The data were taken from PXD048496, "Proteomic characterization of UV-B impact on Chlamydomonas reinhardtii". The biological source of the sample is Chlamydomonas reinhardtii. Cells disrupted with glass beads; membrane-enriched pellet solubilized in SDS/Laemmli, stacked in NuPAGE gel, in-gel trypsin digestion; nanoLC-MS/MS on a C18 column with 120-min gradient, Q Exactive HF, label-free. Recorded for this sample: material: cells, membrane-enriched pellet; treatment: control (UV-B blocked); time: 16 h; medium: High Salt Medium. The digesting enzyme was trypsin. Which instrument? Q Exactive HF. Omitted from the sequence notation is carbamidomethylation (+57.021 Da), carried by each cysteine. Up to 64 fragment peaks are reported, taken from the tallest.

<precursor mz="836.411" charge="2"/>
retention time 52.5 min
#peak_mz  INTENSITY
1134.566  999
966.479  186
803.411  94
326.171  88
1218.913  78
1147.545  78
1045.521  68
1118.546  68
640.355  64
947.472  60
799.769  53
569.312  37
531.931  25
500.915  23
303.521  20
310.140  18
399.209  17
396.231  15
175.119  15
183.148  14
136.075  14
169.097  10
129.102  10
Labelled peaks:
175.119 y(1) +R
399.209 y(3) +HS
569.312 y(5) +GI
640.355 y(6) +A
803.411 y(7) +Y
966.479 y(8) +Y
1134.566 y(10) +PA
310.140 b(3) +(-17.03)-QTP
169.097 internal PA
326.171 internal PLD
136.075 imm. Y
Peptide matches:
1) (-17.03)-QTPLDPAYYAGIHSR, probability 99%
Elemental formula: C76H110N20O23
Explained intensity: 75%
Bond coverage: 8 of 14
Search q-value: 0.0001
Organism: Chlamydomonas reinhardtii
Measured neutral mass: 1670.807 Da
Order taken from the database: Q1-P3, L4-D5, P6-A7, G11-I12, H13-S14